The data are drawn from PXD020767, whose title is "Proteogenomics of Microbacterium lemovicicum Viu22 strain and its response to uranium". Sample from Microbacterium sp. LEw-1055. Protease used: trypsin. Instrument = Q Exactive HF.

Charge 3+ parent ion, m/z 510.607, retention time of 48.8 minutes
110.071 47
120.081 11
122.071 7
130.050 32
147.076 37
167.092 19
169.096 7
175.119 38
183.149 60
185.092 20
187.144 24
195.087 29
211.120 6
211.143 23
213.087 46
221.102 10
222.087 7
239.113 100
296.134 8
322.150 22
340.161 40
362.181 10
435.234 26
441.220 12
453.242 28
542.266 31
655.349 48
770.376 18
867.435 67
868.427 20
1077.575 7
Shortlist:
#1 THTLPLPDLTHER 0.99
Modifications: none
Calculated mass: 1528.7998 Da
Backbone bonds with an ion: 9 of 12
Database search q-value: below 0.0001
Measured neutral mass: 1528.799 Da
Order taken from the database: T1-H2, P5-L6, H11-E12
Ions assigned: 175.119 y(1) | 441.220 y(3) | 542.266 y(4) | 655.349 y(5) | 770.376 y(6) | 867.435 y(7) | 1077.575 y(9) | 239.113 b(2) | 340.161 b(3) | 453.242 b(4) | 221.102 b(2)-H2O | 322.150 b(3)-H2O | 435.234 b(4)-H2O | 211.120 a(2) | 183.149 internal LP-CO | 185.092 internal PD-CO | 211.143 internal LP | 213.087 internal PD | 110.071 imm(H)